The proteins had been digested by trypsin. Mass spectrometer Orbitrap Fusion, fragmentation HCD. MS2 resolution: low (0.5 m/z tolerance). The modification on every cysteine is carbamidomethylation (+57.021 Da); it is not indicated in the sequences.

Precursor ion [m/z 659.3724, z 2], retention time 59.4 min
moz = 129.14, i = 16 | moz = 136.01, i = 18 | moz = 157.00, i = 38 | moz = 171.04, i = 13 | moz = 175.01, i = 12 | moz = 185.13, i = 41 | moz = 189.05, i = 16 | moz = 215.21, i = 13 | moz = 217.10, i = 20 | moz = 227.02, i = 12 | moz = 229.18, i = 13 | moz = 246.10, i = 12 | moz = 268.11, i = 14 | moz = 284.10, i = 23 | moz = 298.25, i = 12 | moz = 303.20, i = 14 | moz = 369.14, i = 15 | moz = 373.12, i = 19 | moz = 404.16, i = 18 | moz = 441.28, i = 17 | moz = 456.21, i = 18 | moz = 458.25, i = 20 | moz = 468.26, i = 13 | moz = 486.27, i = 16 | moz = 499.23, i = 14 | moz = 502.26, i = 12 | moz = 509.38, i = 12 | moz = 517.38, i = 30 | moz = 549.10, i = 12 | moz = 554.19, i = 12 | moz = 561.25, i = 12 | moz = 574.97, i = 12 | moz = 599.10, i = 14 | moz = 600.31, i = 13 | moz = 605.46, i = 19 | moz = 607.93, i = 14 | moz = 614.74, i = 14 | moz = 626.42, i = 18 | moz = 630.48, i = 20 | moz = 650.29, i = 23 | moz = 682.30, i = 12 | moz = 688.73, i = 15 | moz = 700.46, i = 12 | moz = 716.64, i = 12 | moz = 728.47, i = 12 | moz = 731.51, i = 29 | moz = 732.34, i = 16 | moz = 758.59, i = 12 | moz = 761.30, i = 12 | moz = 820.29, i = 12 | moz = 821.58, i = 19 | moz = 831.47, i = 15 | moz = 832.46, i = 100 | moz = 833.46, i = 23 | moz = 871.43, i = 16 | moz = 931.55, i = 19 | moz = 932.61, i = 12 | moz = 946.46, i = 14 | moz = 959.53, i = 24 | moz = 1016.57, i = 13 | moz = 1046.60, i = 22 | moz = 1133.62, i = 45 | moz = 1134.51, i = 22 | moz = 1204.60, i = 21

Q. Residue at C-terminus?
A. Arginine, written R.

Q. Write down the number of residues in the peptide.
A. 13 residues.

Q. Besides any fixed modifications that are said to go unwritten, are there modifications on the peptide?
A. No reportable modification.

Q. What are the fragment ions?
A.
| m/z | ion |
|---|---|
| 175.01 | y1 |
| 246.10 | y2 |
| 404.16 | y4 |
| 517.38 | y5 |
| 630.48 | y6 |
| 731.51 | y7 |
| 832.46 | y8 |
| 931.55 | y9 |
| 1046.60 | y10 |
| 1133.62 | y11 |
| 1204.60 | y12 |
| 185.13 | b2 |
| 486.27 | b5 |
| 229.18 | y2-NH3 |
| 369.14 | b4-H2O |
| 468.26 | b5-H2O |
| 458.25 | a5 |
| 157.00 | a2 or y1-H2O |
| 650.29 | prec-H2O++ |
| 732.34 | y7 isotope |
| 833.46 | y8 isotope |
| 932.61 | y9 isotope |
| 1134.51 | y11 isotope |

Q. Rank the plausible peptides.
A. LASDVTTLISAAR
Est. probability: 0.99

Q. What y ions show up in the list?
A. y1, y2, y4, y5, y6, y7, y8, y9, y10, y11 and y12.

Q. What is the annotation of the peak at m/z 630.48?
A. m/z 630.48: y6, the last 6 residues (LISAAR), charge 1+.

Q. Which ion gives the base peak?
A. The ion at m/z 832.46 is y8, corresponding to the last 8 residues (TTLISAAR), charge 1+.

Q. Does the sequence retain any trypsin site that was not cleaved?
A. No site was missed.